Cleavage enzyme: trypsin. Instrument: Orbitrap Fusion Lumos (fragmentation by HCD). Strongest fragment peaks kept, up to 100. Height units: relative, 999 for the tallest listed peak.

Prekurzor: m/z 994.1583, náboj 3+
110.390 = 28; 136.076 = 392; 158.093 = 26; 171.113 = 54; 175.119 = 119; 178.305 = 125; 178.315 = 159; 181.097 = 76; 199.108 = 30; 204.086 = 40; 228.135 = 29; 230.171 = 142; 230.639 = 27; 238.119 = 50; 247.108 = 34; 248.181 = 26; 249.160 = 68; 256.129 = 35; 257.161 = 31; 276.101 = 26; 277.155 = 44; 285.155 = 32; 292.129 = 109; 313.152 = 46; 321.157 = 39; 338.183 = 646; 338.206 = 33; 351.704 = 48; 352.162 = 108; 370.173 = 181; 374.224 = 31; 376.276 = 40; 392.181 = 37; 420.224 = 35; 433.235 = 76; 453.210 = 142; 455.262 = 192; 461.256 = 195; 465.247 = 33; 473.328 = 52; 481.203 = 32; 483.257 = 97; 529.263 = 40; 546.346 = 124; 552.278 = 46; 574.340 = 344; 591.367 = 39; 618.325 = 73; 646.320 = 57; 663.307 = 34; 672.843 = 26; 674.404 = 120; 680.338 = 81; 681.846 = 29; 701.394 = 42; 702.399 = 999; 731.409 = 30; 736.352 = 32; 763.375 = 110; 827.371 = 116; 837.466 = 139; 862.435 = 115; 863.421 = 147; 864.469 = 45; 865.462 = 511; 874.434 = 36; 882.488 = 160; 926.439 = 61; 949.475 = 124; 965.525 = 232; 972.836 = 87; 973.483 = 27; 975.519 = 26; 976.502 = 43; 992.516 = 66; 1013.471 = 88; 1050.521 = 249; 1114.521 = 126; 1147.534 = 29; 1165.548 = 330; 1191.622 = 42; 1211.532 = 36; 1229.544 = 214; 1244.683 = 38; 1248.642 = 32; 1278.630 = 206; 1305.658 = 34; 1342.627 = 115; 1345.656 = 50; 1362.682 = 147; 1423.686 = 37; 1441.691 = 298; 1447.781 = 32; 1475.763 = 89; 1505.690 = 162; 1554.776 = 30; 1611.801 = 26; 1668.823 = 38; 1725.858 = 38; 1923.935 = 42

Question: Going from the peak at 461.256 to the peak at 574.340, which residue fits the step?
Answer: The peaks are 113.084 apart, matching leucine or isoleucine (L/I) with residue mass 113.084.

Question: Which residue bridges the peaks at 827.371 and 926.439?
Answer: Peak-to-peak difference 99.068; matches valine (V), residue mass 99.068.

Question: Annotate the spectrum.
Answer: 175.12 = y1 | 338.18 = y2 | 453.21 = y3 | 552.28 = y4 | 680.34 = y5 | 827.37 = y6 | 926.44 = y7 | 1013.47 = y8 | 1114.52 = y9 | 1229.54 = y10 | 1342.63 = y11 | 1505.69 = y12 | 374.22 = b2 | 461.26 = b3 | 574.34 = b4 | 702.40 = b5 | 865.46 = b6 | 1191.62 = b9 | 1248.64 = b10 | 1305.66 = b11 | 1362.68 = b12 | 1475.76 = b13 | 158.09 = y1-NH3 | 321.16 = y2-NH3 | 663.31 = y5-NH3 | 763.38 = y6-CH4SO | 949.48 = y8-CH4SO | 1050.52 = y9-CH4SO | 1165.55 = y10-CH4SO | 1211.53 = y10-H2O | 1278.63 = y11-CH4SO | 1441.69 = y12-CH4SO | 1554.78 = y13-CH4SO | 1611.80 = y14-CH4SO | 1668.82 = y15-CH4SO | 1923.94 = y18-CH4SO | 975.52 = b7-H2O | 976.50 = b7-NH3 | 1345.66 = b12-NH3 | 546.35 = a4 | 674.40 = a5 | 837.47 = a6 | 1447.78 = a13 | 171.11 = GI internal | 181.10 = PT-H2O internal | 199.11 = PT internal | 228.14 = QV internal | 238.12 = PTG-H2O internal | 249.16 = IY-CO internal | 256.13 = PTG internal | 276.10 = M(ox)Q internal | 277.16 = IY internal | 285.16 = GGGI internal | 292.13 = QY internal | 313.15 = PTGG internal | 370.17 = PTGGG internal | 392.18 = YLD internal | 483.26 = PTGGGI internal | 136.08 = Imm-Y | 230.17 = whole tag

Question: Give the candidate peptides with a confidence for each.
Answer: (tmt)-SGSIQYQPTGGGIYLDTSVM(ox)QVDYR
Match confidence: 99%